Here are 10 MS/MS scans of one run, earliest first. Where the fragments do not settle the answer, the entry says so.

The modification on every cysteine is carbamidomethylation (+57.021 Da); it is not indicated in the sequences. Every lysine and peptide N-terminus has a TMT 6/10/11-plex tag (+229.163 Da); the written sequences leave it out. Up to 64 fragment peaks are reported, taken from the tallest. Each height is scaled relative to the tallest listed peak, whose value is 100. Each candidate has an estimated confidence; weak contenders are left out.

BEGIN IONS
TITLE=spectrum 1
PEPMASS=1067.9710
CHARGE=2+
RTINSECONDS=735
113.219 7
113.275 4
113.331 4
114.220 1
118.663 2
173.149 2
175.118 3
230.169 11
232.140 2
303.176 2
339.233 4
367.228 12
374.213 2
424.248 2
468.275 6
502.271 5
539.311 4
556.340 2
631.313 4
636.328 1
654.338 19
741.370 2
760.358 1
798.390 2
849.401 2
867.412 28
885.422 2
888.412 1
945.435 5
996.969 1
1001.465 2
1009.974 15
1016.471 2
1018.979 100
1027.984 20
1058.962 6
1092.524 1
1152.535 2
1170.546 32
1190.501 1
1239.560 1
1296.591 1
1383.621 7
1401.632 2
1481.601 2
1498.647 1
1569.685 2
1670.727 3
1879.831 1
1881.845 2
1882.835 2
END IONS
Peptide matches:
1. HTADSGS(+79.97)PGAGQEEQAAGR - 0.99
Modified residues: phosphorylation on S7
Monoisotopic mass: 2133.9279 Da
Matched intensity: 80%
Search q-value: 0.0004
Protein: La-related protein 1 isoform X1 (larp1, A0A8M9P457)
Fragment annotation:
175.118 y1
230.169 cleaved tag
232.140 y2
303.176 y3
339.233 a1
367.228 b1
374.213 y4
468.275 b2
502.271 y5
539.311 b3
631.313 y6
636.328 b4-H2O
654.338 b4
741.370 b5
760.358 y7
798.390 b6
867.412 b7-H3PO4
888.412 y8
945.435 y9
1016.471 y10
1018.979 p-H3PO4++
1058.962 p-H2O++
1092.524 b10-H3PO4
1152.535 y12-H2O
1170.546 y12
1190.501 b10
1239.560 y13-H3PO4
1296.591 y14-H3PO4
1383.621 y15-H3PO4
1481.601 y15
1498.647 y16-H3PO4
1569.685 y17-H3PO4
1670.727 y18-H3PO4

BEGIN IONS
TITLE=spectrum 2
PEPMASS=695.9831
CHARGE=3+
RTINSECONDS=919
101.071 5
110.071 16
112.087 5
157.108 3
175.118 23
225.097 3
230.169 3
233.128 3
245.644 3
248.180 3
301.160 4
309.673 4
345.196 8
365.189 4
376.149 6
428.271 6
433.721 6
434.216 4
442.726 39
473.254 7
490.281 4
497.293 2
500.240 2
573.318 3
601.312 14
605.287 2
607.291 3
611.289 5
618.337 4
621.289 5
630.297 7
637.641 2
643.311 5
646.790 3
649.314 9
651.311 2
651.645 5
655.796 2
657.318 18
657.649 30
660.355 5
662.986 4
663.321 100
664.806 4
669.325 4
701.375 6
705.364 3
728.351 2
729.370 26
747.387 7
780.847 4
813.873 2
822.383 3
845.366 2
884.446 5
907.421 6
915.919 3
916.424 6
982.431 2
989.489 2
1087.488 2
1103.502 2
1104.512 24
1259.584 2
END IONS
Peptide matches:
1. DQQQPYDHSYS(+79.97)PRR - 0.99
Modified residues: phosphorylation on S11
Monoisotopic mass: 2084.9268 Da
Matched intensity: 71%
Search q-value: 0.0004
Protein: Thyroid hormone receptor-associated protein 3b isoform X1 (thrap3b, A0AB32TCL0)
Fragment annotation:
101.071 immonium Q
110.071 immonium H
112.087 immonium R-NH3
157.108 y1-H2O
175.118 y1
225.097 HS internal
230.169 cleaved tag
345.196 b1
376.149 PYD internal
428.271 y3
442.726 y7-H3PO4++
473.254 b2
497.293 y4-H3PO4
500.240 y8-H3PO4++
573.318 a3
601.312 b3
621.289 b8++
630.297 y10-H3PO4++
655.796 b9-H2O++
660.355 y5-H3PO4
663.321 p-H3PO4+++
664.806 b9++
701.375 a4
729.370 b4
747.387 y6-H3PO4
780.847 b11-H3PO4++
822.383 y13-H3PO4++
845.366 y6
884.446 y7-H3PO4
907.421 b13-H3PO4++
982.431 y7
989.489 b6
1087.488 b7-NH3
1104.512 b7
1259.584 y10-H3PO4

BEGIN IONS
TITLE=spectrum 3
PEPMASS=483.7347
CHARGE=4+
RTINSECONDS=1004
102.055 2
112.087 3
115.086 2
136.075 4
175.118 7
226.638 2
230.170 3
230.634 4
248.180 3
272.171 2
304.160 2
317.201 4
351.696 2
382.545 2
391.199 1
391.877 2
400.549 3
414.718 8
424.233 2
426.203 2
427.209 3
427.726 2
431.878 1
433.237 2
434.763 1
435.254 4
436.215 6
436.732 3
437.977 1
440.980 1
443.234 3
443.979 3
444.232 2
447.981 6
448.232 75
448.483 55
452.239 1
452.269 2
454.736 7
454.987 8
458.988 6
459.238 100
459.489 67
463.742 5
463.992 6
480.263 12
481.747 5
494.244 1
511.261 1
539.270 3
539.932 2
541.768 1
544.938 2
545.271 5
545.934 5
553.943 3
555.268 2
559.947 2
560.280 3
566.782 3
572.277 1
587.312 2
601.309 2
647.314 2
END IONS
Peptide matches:
1. SYPNRDTS(+79.97)LERER - 0.70
2. SYPNRDT(+79.97)SLERER - 0.30
Protein: Tight junction protein ZO-2a isoform X1 (tjp2a, A0A8M3B637)
Fragment annotation (first sequence):
102.055 immonium E
112.087 immonium R-NH3
136.075 immonium Y
175.118 y1
230.170 cleaved tag
230.634 y3++
304.160 y2
317.201 b1
351.696 y5++
424.233 b5++
436.732 y7-H3PO4++
443.234 y3-NH3
452.269 a2
459.238 p-H3PO4++++
459.489 p-H3PO4++++ iso1
480.263 b2
481.747 b6++
494.244 y8-H3PO4++
566.782 b8-H3PO4++
572.277 y4-NH3

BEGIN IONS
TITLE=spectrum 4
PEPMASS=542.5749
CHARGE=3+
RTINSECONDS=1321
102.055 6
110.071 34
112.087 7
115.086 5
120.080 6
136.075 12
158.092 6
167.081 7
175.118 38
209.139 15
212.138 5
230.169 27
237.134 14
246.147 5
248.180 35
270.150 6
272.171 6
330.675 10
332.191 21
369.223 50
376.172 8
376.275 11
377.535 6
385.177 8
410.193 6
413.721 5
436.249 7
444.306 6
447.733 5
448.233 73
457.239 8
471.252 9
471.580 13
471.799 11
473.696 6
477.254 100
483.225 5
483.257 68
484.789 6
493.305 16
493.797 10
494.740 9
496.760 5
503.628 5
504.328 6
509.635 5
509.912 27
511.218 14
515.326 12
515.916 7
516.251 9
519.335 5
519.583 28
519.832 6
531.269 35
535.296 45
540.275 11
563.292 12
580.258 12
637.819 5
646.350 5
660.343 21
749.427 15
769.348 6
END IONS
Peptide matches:
1. GYGRYS(+79.97)PS(+79.97)PPR - 0.99
Modified residues: phosphorylation on S6 and phosphorylation on S8
Monoisotopic mass: 1624.7003 Da
Matched intensity: 34%
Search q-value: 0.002
Protein: Zinc finger protein 318 isoform X1 (znf318, A0AC58H3P5)
Fragment annotation:
112.087 immonium R-NH3
136.075 immonium Y
158.092 y1-NH3
175.118 y1
230.169 cleaved tag
272.171 y2
332.191 b4++
369.223 y3
413.721 b5++
448.233 b6-H3PO4++
496.760 b7-H3PO4++
509.912 p-H3PO4+++
535.296 y5-H3PO4
580.258 b8-H3PO4++
646.350 b4-NH3

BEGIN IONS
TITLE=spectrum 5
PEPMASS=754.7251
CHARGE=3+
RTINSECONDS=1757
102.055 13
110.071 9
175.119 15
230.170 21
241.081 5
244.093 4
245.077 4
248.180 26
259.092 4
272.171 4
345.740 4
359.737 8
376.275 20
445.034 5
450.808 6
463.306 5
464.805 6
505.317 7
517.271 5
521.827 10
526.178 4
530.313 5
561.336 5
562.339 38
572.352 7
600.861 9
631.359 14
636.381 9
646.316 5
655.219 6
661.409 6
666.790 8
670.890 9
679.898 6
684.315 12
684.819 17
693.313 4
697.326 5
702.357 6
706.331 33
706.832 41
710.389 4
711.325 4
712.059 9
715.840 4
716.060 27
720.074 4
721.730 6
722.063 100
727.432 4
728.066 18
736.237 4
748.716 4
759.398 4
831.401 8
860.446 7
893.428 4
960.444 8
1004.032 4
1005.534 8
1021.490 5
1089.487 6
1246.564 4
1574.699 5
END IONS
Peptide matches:
1. KMPLNTGAS(+79.97)ISSSSTSR - 0.80
2. something unlisted - 0.20
Fragment annotation:
175.119 y1
230.170 cleaved tag
359.737 b2++
464.805 b4++
521.827 b5++
572.352 b6++
600.861 b7++
636.381 b8++
670.890 b9-H3PO4++
693.313 y7-H2O
711.325 y7
722.063 p-H3PO4+++
727.432 b10-H3PO4++
748.716 p-H2O+++
893.428 y9-H3PO4
1021.490 y11-H3PO4

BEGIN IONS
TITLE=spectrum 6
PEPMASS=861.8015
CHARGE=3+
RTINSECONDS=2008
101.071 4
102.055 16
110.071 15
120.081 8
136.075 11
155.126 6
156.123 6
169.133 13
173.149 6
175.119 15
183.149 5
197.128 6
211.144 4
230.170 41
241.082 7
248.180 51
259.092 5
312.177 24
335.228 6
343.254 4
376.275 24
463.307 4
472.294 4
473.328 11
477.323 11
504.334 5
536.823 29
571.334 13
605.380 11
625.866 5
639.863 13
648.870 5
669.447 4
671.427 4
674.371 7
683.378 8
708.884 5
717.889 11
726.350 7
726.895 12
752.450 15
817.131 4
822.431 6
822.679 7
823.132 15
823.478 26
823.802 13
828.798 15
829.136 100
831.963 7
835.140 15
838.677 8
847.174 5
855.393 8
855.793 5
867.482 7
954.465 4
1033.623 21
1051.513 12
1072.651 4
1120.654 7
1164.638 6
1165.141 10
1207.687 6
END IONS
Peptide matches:
1. LEKQDS(+79.97)HSSPIAFQTK - 0.99
Modified residues: phosphorylation on S6
Monoisotopic mass: 2582.3714 Da
Matched intensity: 51%
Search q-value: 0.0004
Protein: Integrator complex subunit 12 (ints12, Q6IQU7)
Fragment annotation:
101.071 immonium Q
102.055 immonium E
110.071 immonium H
120.081 immonium F
183.149 PI-CO internal
211.144 PI internal
230.170 cleaved tag
343.254 b1
376.275 y1
472.294 b2
477.323 y2
536.823 b5++
571.334 b6-H3PO4++
605.380 y3
639.863 b7-H3PO4++
683.378 b8-H3PO4++
726.895 b9-H3PO4++
752.450 y4
829.136 p-H3PO4+++
831.963 b11-H3PO4++
855.793 p-H2O+++
867.482 b12-H3PO4++
1033.623 y7
1120.654 y8
1207.687 y9

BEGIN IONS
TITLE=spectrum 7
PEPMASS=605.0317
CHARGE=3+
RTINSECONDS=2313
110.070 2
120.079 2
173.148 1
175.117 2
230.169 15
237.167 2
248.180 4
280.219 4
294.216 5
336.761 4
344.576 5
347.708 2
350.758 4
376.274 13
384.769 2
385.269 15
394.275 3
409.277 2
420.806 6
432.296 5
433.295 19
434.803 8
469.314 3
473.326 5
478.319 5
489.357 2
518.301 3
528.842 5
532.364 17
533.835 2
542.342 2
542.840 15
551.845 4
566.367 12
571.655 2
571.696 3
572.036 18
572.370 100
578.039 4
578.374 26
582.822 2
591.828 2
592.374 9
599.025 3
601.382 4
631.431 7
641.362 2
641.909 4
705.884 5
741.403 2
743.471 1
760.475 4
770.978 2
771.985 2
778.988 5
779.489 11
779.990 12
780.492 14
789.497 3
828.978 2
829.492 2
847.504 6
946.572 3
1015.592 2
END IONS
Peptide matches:
1. KLS(+79.97)VSEVVGK - 0.99
Modified residues: phosphorylation on S3
Monoisotopic mass: 1812.0730 Da
Matched intensity: 58%
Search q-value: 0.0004
Protein: WD repeat-containing protein 7 isoform X1 (wdr7, A0AC58IBW0)
Fragment annotation:
230.169 cleaved tag
294.216 b1++
350.758 b2++
376.274 y1
385.269 b3-H3PO4++
433.295 y2
434.803 b4-H3PO4++
478.319 b5-H3PO4++
518.301 b5-H2O++
532.364 y3
542.840 b6-H3PO4++
572.370 p-H3PO4+++
582.822 b6-H2O++
591.828 b6++
592.374 b7-H3PO4++
599.025 p-H2O+++
631.431 y4
641.362 b7++
641.909 b8-H3PO4++
760.475 y5
829.492 y6-H2O
847.504 y6
946.572 y7
1015.592 y8-H3PO4

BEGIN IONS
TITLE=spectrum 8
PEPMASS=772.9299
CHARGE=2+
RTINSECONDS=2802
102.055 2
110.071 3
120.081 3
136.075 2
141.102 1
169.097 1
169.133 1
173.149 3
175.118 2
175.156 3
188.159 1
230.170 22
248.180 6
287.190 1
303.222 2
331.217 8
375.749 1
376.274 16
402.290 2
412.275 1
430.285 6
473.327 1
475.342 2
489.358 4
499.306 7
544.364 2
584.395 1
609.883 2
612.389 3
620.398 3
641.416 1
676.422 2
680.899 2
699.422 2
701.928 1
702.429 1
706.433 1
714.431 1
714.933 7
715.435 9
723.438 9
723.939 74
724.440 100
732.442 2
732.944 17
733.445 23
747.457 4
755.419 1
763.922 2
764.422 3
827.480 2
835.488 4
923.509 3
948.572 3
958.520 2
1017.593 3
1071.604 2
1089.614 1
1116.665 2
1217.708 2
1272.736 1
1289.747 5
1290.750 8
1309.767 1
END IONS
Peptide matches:
1. TVS(+79.97)LSQMLK - 0.99
Modified residues: phosphorylation on S3
Monoisotopic mass: 1543.8451 Da
Matched intensity: 66%
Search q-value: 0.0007
Protein: Protein NOXP20 isoform X1 (fam114a1, A0A8M3B814)
Fragment annotation:
230.170 cleaved tag
303.222 a1
331.217 b1
376.274 y1
402.290 a2
412.275 b2-H2O
430.285 b2
489.358 y2
499.306 b3-H3PO4
612.389 b4-H3PO4
620.398 y3
699.422 b5-H3PO4
723.939 p-H3PO4++
724.440 p-H3PO4++ iso1
763.922 p-H2O++
764.422 p-H2O++ iso1
827.480 b6-H3PO4
835.488 y5
948.572 y6
958.520 b7-H3PO4
1017.593 y7-H3PO4
1071.604 b8-H3PO4
1116.665 y8-H3PO4

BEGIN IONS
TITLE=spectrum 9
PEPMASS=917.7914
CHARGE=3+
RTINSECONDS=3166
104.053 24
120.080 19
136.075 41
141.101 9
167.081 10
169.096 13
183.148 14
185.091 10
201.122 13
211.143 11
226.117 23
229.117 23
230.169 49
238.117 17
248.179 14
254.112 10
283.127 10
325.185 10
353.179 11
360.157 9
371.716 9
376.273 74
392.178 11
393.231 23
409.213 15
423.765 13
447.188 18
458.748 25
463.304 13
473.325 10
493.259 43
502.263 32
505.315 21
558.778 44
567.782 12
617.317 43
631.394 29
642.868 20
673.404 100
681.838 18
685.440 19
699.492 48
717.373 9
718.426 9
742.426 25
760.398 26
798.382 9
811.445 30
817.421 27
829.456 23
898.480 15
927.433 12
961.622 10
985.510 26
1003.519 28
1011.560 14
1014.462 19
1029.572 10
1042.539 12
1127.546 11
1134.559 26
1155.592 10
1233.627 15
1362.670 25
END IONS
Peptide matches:
1. SESGGLGVSMVEYVLSSS(+79.97)PAEK - 0.98
Modified residues: phosphorylation on S18
Monoisotopic mass: 2750.3491 Da
Matched intensity: 53%
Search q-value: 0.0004
Protein: Pumilio homolog 1 (pum1, S6B5C2)
Fragment annotation:
104.053 immonium M
136.075 immonium Y
141.101 PA-CO internal
169.096 PA internal
201.122 LS internal
229.117 VE internal
230.169 cleaved tag
360.157 MVE internal
371.716 y5-H3PO4++
376.273 y1
392.178 VEY internal
447.188 SMVE internal
458.748 y7-H3PO4++
505.315 y2
673.404 y4
742.426 y5-H3PO4
760.398 b6
817.421 b7
829.456 y6-H3PO4
898.480 b8-H2O
927.433 y6
985.510 b9-H2O
1003.519 b9
1014.462 y7
1029.572 y8-H3PO4
1127.546 y8
1134.559 b10
1233.627 b11
1362.670 b12

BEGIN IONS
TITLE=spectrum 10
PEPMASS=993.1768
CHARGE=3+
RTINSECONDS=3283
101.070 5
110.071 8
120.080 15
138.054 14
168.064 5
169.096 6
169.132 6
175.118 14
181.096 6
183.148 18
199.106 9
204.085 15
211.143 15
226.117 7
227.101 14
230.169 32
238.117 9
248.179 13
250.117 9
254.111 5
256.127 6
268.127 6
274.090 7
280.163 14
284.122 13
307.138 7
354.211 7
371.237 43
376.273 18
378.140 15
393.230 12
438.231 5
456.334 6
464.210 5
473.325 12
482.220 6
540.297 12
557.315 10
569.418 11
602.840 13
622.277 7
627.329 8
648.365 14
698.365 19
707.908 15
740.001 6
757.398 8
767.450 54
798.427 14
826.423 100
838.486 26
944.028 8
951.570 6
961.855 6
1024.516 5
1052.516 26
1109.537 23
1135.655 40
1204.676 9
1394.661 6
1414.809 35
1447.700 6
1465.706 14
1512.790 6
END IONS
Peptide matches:
1. YFSAQPEGPTSAPIS(+79.97)PSLAPLWPVR - 0.99
Modified residues: phosphorylation on S15
Monoisotopic mass: 2976.4990 Da
Matched intensity: 77%
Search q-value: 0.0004
Protein: Zinc finger and BTB domain-containing protein 7A isoform X1 (zbtb7a, A0ACD6B688)
Fragment annotation:
101.070 immonium Q
120.080 immonium F
169.096 AP internal
175.118 y1
181.096 PT-H2O internal
183.148 PI-CO internal
199.106 PT internal
211.143 PI internal
226.117 QP internal
227.101 PE internal
230.169 cleaved tag
238.117 GPT-H2O internal
256.127 GPT internal
284.122 PEG internal
354.211 y3-NH3
371.237 y3
378.140 PIS(+79.97) internal
393.230 b1
482.220 PEGPT internal
540.297 b2
557.315 y4
602.840 y11-H3PO4++
627.329 b3
698.365 b4
707.908 y13-H3PO4++
767.450 y6
798.427 a5
826.423 b5
838.486 y7
951.570 y8
1024.516 a7
1052.516 b7
1109.537 b8
1135.655 y10
1204.676 y11-H3PO4
1394.661 b11
1414.809 y13-H3PO4
1447.700 b12-H2O
1465.706 b12
1512.790 y13

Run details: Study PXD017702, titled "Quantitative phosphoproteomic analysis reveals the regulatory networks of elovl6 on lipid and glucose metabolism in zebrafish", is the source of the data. The sample under study is from Danio rerio. Conditions of this sample: material: liver; extract: IMAC phosphopeptide enrichment; tmt mix: wild type and elovl6 knockout livers. Peptides were generated by digestion with trypsin. These are HCD spectra acquired on Q Exactive Plus.